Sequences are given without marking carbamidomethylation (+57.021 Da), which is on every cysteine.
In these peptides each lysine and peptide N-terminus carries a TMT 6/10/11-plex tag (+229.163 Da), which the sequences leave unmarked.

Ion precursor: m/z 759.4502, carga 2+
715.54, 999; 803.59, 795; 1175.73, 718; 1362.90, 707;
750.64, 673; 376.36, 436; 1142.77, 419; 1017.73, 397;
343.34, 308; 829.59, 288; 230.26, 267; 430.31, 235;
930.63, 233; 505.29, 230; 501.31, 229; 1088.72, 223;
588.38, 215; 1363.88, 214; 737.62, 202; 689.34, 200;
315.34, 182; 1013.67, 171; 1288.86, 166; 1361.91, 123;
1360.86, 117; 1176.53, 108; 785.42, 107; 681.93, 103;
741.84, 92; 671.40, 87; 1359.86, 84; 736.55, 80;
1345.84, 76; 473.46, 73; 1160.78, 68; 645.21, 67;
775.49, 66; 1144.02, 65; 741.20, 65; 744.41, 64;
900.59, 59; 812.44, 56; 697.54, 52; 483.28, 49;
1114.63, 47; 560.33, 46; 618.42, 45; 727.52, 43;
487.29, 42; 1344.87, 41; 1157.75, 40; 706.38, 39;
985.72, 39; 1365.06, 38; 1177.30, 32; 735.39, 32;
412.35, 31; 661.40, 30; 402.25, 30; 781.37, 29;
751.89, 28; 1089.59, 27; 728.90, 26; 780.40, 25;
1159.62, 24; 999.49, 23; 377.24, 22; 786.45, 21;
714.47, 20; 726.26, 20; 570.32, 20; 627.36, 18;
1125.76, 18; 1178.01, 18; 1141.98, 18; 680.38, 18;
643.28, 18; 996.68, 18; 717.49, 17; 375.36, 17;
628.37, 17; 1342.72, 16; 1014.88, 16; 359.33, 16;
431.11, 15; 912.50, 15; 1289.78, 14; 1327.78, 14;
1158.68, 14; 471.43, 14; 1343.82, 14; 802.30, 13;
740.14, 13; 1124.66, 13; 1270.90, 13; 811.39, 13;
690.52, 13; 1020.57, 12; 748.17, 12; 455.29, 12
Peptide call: ISASTNPLEK (prob. 99%)
Formula: C61[13C]8H118N14[15N]2O21
Theoretical neutral mass: 1516.8867 Da
Share of listed intensity explained: 67%
From protein: Glycosyl group 1 family protein (PAPYR_8754, A0ABQ8UA14)
Protein's organism: Paratrimastix pyriformis
Neutral mass: 1516.886 Da
Stretches of unproven order: none
Ions assigned: {"a1": 315.34, "b1": 343.34, "y1": 376.36, "y1 13C": 377.24, "b2-H2O": 412.35, "b2": 430.31, "a3": 473.46, "y2-H2O": 487.29, "b3": 501.31, "y2": 505.29, "b4 or y9++": 588.38, "y3": 618.42, "b5-H2O": 671.40, "b5": 689.34, "b5 13C": 690.52, "y4-H2O": 697.54, "y4": 715.54, "p-H2O++": 750.64, "a6": 775.49, "b6-H2O": 785.42, "b6": 803.59, "y5": 829.59, "b7": 900.59, "y6": 930.63, "a8": 985.72, "b8": 1013.67, "y7": 1017.73, "y8": 1088.72, "y8 13C": 1089.59, "b9": 1142.77, "y9-H2O": 1157.75, "y9": 1175.73}

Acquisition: The sample analysed here came from Paratrimastix pyriformis. Recorded for this sample: material: cells; tmt channels: differential centrifugation subcellular fractions (LOPIT). Proteins were proteolysed with trypsin. The measurements used Orbitrap Fusion as the mass spectrometer and CID for fragmentation. Fragments were measured at unit resolution, so match them within 0.5 m/z.